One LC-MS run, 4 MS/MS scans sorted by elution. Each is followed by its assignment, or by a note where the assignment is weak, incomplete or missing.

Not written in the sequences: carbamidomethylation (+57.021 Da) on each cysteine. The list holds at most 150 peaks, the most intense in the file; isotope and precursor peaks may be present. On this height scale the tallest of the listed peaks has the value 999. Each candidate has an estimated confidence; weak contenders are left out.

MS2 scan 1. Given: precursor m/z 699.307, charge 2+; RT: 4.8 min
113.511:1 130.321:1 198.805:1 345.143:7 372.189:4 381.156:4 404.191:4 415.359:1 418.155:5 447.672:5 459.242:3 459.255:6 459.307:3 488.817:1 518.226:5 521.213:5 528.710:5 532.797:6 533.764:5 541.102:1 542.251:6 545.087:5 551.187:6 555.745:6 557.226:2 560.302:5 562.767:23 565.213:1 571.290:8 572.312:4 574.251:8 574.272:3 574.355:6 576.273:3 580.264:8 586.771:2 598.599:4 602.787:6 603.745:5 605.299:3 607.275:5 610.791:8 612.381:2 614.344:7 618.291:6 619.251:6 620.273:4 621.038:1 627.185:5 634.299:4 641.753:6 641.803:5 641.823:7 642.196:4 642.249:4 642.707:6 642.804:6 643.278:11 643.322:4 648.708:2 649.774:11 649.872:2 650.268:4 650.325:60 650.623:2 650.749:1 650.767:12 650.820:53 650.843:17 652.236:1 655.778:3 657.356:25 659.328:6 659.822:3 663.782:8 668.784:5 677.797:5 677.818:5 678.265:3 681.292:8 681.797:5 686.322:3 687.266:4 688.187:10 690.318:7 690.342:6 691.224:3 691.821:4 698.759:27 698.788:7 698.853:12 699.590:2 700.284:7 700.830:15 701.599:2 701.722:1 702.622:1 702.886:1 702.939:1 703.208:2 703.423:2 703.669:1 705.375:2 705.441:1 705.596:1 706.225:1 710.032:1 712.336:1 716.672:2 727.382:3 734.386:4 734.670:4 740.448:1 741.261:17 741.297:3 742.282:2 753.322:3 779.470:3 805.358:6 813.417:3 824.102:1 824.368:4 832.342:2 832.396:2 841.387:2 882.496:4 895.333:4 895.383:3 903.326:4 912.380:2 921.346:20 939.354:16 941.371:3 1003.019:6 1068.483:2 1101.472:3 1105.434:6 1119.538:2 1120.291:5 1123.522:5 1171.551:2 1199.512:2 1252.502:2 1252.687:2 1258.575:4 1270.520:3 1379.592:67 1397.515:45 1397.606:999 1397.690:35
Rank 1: ASDGSRS[+79.9663]PTPSQK 0.70; else ASDGS[+79.9663]RSPTPSQK 0.15; else AS[+79.9663]DGSRSPTPSQK 0.05
Localization is not certain.
Ions assigned (top candidate): [(459.26, "y4"), (560.30, "y5"), (657.36, "y6"), (824.37, "y7"), (562.77, "y10++"), (620.27, "y11++"), (663.78, "y12++"), (418.16, "b5"), (574.25, "b6"), (741.26, "b7"), (939.35, "b9"), (882.50, "y8-H3PO4"), (571.29, "y11-H3PO4++"), (557.23, "b6-NH3"), (643.28, "b7-H3PO4"), (841.39, "b9-H3PO4"), (921.35, "b9-H2O"), (1105.43, "b11-H2O"), (650.33, "precursor-H3PO4++"), (1397.61, "precursor")]

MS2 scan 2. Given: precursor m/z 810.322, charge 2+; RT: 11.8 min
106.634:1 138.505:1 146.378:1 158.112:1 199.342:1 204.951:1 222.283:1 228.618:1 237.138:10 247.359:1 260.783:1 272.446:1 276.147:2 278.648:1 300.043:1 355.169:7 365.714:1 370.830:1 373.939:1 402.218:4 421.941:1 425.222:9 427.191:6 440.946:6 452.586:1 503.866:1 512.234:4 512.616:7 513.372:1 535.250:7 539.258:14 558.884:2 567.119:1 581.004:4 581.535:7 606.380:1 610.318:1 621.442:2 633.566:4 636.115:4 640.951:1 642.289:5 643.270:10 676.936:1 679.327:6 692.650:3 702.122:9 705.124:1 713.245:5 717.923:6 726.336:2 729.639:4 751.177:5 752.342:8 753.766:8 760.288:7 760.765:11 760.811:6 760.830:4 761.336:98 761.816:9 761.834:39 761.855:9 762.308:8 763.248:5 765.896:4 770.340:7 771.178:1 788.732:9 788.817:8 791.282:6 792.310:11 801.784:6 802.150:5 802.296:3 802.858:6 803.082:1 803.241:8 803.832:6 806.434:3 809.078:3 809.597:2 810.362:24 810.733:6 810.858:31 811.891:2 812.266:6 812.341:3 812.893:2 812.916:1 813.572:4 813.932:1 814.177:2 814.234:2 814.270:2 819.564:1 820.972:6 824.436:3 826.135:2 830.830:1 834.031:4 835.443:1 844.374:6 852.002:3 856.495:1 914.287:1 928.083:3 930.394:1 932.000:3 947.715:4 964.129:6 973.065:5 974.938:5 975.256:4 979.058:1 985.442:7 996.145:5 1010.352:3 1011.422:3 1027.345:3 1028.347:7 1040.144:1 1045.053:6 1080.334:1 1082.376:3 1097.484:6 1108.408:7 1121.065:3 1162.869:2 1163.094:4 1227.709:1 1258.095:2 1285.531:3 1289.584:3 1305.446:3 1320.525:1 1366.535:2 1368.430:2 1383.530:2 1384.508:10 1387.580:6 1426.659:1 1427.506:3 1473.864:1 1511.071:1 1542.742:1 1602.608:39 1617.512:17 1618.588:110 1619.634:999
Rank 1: HVTSNAS[+79.9663]DSESSYR 0.15; else HVTSNASDSESS[+79.9663]YR 0.15; else HVTSNASDSES[+79.9663]SYR 0.10; else HVTSNASDS[+79.9663]ESSYR 0.10
Localization is not certain.
Ions assigned (top candidate): [(1010.35, "y8"), (1383.53, "y12"), (237.14, "b2"), (425.22, "b4"), (539.26, "b5"), (1108.41, "b10"), (1285.53, "y12-H3PO4"), (643.27, "y12-H3PO4++"), (679.33, "b7-H3PO4"), (1427.51, "b13-H2O"), (761.34, "precursor-H3PO4++"), (1619.63, "precursor"), (761.83, "precursor-H3PO4++ M+1")]

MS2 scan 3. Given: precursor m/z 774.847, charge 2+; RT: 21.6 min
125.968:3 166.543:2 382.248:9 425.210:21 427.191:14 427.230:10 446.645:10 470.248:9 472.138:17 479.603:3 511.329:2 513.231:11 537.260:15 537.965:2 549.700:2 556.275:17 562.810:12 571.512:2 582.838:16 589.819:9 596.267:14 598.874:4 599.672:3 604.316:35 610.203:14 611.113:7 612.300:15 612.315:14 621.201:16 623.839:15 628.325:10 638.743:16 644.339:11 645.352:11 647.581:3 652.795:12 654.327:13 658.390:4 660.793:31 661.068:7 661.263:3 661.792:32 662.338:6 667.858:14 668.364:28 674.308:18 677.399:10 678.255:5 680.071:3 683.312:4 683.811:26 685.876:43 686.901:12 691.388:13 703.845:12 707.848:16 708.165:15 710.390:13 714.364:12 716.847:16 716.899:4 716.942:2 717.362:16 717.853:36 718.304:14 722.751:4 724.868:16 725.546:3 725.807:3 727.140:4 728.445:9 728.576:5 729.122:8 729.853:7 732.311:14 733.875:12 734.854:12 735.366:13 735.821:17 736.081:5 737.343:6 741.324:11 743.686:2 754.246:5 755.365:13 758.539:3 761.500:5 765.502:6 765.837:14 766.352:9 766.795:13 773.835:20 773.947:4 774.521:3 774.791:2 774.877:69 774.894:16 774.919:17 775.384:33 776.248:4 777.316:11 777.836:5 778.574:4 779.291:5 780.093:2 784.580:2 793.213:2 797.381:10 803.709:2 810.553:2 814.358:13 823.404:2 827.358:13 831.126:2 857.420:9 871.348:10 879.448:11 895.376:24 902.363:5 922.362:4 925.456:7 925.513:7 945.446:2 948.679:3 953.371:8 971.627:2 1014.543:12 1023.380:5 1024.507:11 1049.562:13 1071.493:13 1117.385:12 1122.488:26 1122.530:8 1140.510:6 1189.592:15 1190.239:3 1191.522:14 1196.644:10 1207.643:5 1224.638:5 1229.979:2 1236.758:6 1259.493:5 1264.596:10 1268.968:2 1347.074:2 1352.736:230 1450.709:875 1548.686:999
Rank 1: LDGGRQST[+79.9663]GAVS[+79.9663]LK 0.50; else LDGGRQS[+79.9663]TGAVS[+79.9663]LK 0.40
Localization is not certain.
Ions assigned (top candidate): [(427.19, "y3"), (654.33, "y6"), (922.36, "y8"), (660.79, "y12++"), (718.30, "y13++"), (714.36, "b7"), (895.38, "b8"), (1122.49, "b11"), (797.38, "b8-H3PO4"), (925.46, "b10-H3PO4"), (1024.51, "b11-H3PO4"), (1191.52, "b12-H3PO4"), (596.27, "b12-H3PO4++"), (652.80, "b13-H3PO4++"), (765.84, "precursor-H2O++"), (1548.69, "precursor")]

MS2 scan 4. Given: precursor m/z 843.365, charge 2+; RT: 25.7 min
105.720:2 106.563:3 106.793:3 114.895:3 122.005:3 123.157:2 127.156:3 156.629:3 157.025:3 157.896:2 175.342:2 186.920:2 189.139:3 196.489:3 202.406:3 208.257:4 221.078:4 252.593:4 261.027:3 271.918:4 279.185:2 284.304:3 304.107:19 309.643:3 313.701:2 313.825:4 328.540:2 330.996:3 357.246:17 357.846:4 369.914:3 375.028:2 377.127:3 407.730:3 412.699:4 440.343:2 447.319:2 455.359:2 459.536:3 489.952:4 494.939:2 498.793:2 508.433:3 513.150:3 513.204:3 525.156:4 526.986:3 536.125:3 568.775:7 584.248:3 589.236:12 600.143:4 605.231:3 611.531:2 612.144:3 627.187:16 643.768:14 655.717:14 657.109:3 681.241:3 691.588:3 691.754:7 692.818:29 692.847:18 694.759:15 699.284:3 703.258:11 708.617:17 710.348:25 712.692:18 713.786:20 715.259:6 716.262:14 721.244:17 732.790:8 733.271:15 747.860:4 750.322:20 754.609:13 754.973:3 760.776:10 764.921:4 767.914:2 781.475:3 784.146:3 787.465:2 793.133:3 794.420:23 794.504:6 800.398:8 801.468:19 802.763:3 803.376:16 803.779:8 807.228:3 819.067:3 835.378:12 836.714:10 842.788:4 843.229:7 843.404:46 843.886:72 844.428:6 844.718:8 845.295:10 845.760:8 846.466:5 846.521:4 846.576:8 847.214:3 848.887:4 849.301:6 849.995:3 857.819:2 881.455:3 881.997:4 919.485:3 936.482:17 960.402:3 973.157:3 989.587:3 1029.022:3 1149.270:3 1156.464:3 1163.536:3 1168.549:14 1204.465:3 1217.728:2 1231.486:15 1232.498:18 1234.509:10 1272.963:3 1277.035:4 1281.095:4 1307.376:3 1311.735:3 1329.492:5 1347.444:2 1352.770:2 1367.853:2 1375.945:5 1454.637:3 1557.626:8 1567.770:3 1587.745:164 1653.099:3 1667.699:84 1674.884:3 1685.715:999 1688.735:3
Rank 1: ADDTDSQSWRS[+79.9663]PLK 0.75; else ADDTDSQS[+79.9663]WRSPLK 0.10
Localization is not certain.
Ions assigned (top candidate): [(357.25, "y3"), (1168.55, "y9"), (692.82, "y11++"), (750.32, "y12++"), (733.27, "b7"), (1329.49, "b11"), (715.26, "b7-H2O"), (1231.49, "b11-H3PO4"), (1685.72, "precursor"), (1232.50, "b11-H3PO4 M+1")]

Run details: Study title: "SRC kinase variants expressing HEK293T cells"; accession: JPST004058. The sample derives from Homo sapiens. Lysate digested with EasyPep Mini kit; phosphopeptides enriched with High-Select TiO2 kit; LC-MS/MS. Recorded for this sample: strain: HEK293T; material: cell lysate; extract: TiO2 phosphopeptide enrichment; genotype: GFP only (control). Digest: trypsin.